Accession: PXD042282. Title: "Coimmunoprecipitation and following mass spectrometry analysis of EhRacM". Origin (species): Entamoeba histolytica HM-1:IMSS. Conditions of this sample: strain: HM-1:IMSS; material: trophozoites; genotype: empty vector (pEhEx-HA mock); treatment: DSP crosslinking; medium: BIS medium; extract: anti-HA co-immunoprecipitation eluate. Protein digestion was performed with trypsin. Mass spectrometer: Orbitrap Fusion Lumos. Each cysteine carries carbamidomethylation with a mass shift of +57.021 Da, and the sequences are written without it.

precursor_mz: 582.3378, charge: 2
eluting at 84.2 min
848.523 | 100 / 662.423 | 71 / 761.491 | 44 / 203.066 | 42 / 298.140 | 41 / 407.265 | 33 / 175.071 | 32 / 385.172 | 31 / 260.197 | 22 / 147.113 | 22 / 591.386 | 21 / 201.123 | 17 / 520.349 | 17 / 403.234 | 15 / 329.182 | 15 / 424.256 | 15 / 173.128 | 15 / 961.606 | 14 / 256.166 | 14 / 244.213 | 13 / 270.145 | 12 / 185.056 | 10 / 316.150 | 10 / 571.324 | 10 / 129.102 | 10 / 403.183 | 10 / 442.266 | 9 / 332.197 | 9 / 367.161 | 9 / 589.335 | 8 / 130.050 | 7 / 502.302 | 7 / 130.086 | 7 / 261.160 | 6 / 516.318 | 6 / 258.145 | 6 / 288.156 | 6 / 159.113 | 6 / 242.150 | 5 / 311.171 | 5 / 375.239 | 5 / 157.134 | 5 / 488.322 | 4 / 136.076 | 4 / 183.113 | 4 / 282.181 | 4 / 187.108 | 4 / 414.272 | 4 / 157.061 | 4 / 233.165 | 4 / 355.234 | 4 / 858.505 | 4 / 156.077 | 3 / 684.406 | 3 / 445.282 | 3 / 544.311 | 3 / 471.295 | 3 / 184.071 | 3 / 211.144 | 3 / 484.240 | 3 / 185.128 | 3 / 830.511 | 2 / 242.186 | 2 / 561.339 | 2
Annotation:
ion	m/z
y1-H2O+	129.10
y1-NH3+	130.09
y1+	147.11
internal-AL-CO	157.13
internal-SV-CO	159.11
internal-SL-CO	173.13
a2+	175.07
internal-SL-H2O	183.11
b2-H2O+	185.06
internal-AL	185.13
internal-SV	187.11
internal-SL	201.12
b2+	203.07
internal-LF-CO	233.17
internal-VAA	242.15
y2-H2O+	242.19
internal-AAL	256.17
internal-SVA	258.15
y2+	260.20
internal-LF	261.16
a3+	288.16
b3-H2O+	298.14
b3+	316.15
internal-SVAA	329.18
internal-ALF	332.20
internal-VAAL	355.23
b4-H2O+	385.17
b4+	403.18
internal-AALF	403.23
y3+	407.27
internal-ALFL	445.28
b5-H2O+	484.24
y4+	520.35
y5+	591.39
y6+	662.42
y7+	761.49
y8-H2O+	830.51
y8+	848.52
y9+	961.61
Rank 1: DSLSVAALFLK
How sure: confident, 99%
Modified residues: none
Chemical formula: C54H90N12O16
Explained intensity: 82%
Bonds covered: 9 of 10
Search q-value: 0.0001
Protein match: Coatomer subunit beta' (EHI_004590, A0A8U0WQ02)
Location: 610-620
Precursor neutral mass: 1162.661 Da
Order not fixed by the main ion series: D1-S2